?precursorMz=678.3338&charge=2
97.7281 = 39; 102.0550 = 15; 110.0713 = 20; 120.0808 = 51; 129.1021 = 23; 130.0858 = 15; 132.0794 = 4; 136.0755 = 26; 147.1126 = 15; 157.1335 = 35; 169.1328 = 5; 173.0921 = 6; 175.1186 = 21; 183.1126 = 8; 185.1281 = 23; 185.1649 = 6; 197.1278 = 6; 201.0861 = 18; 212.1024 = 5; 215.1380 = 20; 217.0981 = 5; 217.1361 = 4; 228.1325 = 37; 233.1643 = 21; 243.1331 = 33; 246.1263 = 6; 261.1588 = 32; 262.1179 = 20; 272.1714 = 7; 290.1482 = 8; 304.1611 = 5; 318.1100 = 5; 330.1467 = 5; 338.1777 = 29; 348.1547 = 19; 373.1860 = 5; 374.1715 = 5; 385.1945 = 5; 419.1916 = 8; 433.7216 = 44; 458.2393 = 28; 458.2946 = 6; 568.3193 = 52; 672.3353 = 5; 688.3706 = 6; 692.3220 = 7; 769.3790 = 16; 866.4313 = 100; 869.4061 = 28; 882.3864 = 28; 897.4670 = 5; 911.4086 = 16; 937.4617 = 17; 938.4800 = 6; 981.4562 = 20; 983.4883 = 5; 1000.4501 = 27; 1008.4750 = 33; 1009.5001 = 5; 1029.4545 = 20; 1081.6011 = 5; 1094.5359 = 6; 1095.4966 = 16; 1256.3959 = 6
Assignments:
175.1186: y1 +R
290.1482: y2 +D
458.2393: y4 +AP
672.3353: y6 +VD
769.3790: y7 +P
385.1945: y7(2+)
866.4313: y8 +P
433.7216: y8(2+)
937.4617: y9 +A
201.0861: b2 +AE
348.1547: b3 +F
419.1916: b4 +A
330.1467: b3-H2O
173.0921: a2
102.0550: immonium E
120.0808: immonium F
Proposed peptides:
* AEFAAPPVDAPDR (confidence 99%)
Calculated mass: 1354.6517 Da; Mass error: +1.0 ppm; Explained intensity: 32%; Cleavages seen: 9 of 12; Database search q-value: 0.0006; From protein: Exosome complex component RRP43 (Exosc8, Q9D753); Location: 64-76; Organism: Mus musculus; Measured neutral mass: 1354.653 Da; Order taken from the database: A1-E2, V8-D9, A10-P11

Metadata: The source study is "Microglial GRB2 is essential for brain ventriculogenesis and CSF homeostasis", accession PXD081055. Species: Mus musculus. Experimental condition: material: whole brain; genotype: microglia-specific Grb2 knockout (Cx3cr1-Cre Grb2 fl/fl); health: hydrocephalus. Digestion of the proteins employed trypsin. These are HCD spectra acquired on Q Exactive Plus.